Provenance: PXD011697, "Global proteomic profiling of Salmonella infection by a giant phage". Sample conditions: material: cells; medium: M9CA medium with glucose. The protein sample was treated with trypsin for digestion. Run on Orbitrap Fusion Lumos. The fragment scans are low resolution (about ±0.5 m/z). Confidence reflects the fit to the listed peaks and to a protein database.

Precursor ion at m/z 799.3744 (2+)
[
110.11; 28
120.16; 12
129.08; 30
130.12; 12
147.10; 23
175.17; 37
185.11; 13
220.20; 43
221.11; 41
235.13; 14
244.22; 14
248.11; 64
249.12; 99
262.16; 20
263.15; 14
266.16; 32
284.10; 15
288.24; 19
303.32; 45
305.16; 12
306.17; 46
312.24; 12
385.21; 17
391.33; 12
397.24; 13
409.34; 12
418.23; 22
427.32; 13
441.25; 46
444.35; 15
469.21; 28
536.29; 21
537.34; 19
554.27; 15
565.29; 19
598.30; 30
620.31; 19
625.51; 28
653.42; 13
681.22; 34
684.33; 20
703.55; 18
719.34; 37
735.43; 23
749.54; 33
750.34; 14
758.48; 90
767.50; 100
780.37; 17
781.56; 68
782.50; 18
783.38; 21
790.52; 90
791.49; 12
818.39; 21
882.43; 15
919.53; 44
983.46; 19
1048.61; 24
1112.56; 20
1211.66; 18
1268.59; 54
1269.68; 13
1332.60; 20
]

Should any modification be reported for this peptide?
Yes, it bears oxidation on M9.

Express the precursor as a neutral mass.
1596.734 Da, the result of (m/z minus 1.00728) times 2.

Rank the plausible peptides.
  QHGYETVVM[+15.9949]GASFR (confidence 99%)

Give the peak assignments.
110.11 imm(H)
120.16 imm(F)
175.17 y1
248.11 b2-H2O
249.12 b2-NH3
266.16 b2
305.16 b3-H2O or y2-NH3
306.17 b3-NH3
409.34 y3
469.21 b4-NH3
598.30 b5-NH3
684.33 y6
735.43 y13++
783.38 y7
790.52 precursor-H2O++
882.43 y8
983.46 y9
1112.56 y10
1332.60 y12

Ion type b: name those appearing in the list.
b2.